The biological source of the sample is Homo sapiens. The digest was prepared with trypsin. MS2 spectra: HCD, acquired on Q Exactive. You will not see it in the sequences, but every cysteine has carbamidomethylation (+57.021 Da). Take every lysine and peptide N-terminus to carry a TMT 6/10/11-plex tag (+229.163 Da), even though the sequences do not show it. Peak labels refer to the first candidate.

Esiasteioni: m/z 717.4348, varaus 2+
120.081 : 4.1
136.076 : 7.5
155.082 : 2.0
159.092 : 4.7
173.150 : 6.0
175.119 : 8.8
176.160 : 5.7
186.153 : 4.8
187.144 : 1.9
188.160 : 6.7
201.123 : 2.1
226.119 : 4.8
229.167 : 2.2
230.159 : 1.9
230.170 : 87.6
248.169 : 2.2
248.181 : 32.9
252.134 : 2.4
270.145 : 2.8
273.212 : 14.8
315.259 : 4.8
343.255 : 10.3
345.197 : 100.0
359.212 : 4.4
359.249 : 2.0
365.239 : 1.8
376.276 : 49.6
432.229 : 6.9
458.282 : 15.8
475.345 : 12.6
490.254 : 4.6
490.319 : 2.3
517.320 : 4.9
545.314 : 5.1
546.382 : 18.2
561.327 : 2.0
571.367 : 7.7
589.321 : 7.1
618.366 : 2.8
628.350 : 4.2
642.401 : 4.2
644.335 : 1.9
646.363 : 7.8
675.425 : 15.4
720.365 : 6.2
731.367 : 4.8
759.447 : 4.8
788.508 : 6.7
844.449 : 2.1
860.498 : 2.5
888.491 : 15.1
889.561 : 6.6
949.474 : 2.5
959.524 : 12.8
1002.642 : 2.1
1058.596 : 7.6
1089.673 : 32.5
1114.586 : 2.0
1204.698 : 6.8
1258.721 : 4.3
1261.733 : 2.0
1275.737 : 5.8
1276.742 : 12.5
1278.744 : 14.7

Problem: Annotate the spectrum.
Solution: 376.276 y1, 675.425 y4, 788.508 y5, 889.561 y6, 1002.642 y7, 1089.673 y8, 345.197 b1, 432.229 b2, 545.314 b3, 646.363 b4, 759.447 b5, 1058.596 b8, 359.249 y1-NH3, 628.350 b4-H2O, 517.320 a3, 618.366 a4, 230.170 intact tag

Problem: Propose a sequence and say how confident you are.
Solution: DSITLLDAK
Est. probability: 99%